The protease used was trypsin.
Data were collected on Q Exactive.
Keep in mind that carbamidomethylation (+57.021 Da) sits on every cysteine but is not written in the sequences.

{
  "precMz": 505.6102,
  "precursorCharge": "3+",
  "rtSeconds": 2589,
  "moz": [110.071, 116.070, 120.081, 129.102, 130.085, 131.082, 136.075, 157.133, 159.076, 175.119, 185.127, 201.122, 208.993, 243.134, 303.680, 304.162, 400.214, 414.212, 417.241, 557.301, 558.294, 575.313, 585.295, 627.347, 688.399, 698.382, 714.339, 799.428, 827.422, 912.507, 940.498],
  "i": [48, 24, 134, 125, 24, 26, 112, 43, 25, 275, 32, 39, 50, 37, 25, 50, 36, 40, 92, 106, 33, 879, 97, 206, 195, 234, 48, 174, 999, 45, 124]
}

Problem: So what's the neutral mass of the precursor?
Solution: Result 1513.809 Da; calc: (m/z − 1.00728) × 3.

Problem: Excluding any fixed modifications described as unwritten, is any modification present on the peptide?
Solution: No.

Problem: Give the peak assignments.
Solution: 175.12 is y1, 304.16 is y2, 417.24 is y3, 575.31 is y5, 688.40 is y6, 243.13 is b2, 627.35 is b5, 698.38 is b6, 827.42 is b7, 414.21 is b7²⁺, 940.50 is b8, 400.21 is y3-NH3, 557.30 is y5-H2O, 558.29 is y5-NH3, 799.43 is y7-H2O, 912.51 is a8, 131.08 is AS-CO internal, 157.13 is IA-CO internal, 159.08 is AS internal, 185.13 is IA internal, 201.12 is SL internal

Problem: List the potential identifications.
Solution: IERIDAEIASLER
Reliability: high

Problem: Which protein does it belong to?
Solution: ClpB protein (clpV1_3, A0AAE8T4R9, Burkholderia cepacia), residues 448 to 460 (other genes whose proteins hold it: 19).

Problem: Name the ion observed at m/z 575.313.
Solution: mz=575.313; ion=y5; description=the last 5 residues (ASLER), charge 1+

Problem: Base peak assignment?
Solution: Ion: b7. m/z: 827.422. Corresponds to the first 7 residues (IERIDAE), charge 1+.

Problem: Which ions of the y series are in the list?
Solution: y1, y2, y3, y5 and y6.